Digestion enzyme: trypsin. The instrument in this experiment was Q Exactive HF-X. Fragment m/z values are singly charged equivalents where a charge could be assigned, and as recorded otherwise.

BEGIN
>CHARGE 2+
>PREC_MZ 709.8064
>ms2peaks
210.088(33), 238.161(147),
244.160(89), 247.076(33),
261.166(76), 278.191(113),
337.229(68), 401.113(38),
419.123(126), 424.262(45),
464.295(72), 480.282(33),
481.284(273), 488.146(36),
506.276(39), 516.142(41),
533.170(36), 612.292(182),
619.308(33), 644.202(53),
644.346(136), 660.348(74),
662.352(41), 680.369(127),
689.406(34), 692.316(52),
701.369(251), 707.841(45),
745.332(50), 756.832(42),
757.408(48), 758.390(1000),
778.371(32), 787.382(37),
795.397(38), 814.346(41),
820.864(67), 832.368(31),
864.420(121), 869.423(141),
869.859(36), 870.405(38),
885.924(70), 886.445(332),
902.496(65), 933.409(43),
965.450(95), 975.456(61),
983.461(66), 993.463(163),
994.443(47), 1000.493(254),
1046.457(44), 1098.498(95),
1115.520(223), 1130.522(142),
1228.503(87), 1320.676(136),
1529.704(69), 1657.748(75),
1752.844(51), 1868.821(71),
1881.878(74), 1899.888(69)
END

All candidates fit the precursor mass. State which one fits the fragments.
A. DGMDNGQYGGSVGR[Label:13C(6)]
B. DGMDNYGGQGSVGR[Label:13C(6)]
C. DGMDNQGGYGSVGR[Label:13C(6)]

Final answer: C, DGMDNQGGYGSVGR[Label:13C(6)]. b and y ions that find a matching peak: 10 for A, 9 for B and 12 for C.

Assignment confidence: 0.99
Peak identities: {"238.161": "y2", "247.076": "internal MD", "337.229": "y3", "401.113": "b4-H2O", "419.123": "b4", "424.262": "y4", "481.284": "y5", "516.142": "b5-NH3", "533.170": "b5", "644.202": "b6-NH3", "644.346": "y6", "701.369": "y7", "758.390": "y8", "869.423": "y9-NH3", "886.445": "y9", "983.461": "y10-NH3", "1000.493": "y10", "1098.498": "y11-NH3", "1115.520": "y11"}